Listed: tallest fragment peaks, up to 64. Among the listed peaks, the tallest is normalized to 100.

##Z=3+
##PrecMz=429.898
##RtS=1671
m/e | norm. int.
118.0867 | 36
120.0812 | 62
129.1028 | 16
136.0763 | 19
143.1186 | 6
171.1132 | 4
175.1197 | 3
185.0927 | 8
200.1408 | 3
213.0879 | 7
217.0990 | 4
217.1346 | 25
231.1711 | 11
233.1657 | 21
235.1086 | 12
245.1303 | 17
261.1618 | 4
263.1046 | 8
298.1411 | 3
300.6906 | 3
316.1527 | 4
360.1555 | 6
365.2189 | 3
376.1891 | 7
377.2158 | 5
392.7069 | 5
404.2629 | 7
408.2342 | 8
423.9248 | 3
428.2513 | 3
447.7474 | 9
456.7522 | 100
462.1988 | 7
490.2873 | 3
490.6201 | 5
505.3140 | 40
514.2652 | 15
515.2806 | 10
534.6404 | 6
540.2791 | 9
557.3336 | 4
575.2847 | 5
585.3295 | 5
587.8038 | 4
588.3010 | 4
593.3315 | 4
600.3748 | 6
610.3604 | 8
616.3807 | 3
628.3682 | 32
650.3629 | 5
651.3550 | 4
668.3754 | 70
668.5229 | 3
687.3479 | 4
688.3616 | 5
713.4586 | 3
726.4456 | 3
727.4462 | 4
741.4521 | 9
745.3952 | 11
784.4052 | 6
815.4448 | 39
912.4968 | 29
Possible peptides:
1. IFDPFYTTRK 99%
Modified residues: none
Elemental formula: C62H90N14O16
Backbone bonds with an ion: 7 of 9
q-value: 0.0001
Order taken from the database: T8-K10
Peaks accounted for: 120.08 [F immonium] | 129.10 [y(1)-H2O] | 136.08 [Y immonium] | 185.09 [int(DP-CO)] | 213.09 [int(DP)] | 217.13 [int(PF-CO)] | 233.17 [a(2)] | 235.11 [int(FD-CO)] | 245.13 [int(PF)] | 261.16 [b(2)] | 263.10 [int(FD)] | 360.16 [int(FDP)] | 376.19 [b(3)] | 404.26 [y(3)] | 447.75 [y(7)-H2O++] | 456.75 [y(7)++] | 505.31 [y(4)] | 514.27 [y(8)++] | 587.80 [y(9)++] | 588.30 [y(9)++ M+1] | 650.36 [y(5)-H2O] | 651.36 [y(5)-NH3] | 668.38 [y(5)] | 815.44 [y(6)] | 912.50 [y(7)]

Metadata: The material is from Desulfofundulus sp. TPOSR. Conditions of this sample: strain: TPOSR (DSM 110707); genome: GCF_011393055.1; material: cells; treatment: lactate (20 mM) as electron donor; time: mid-exponential phase. The enzyme used for digestion was trypsin. Measured on Orbitrap Exploris 480 (HCD).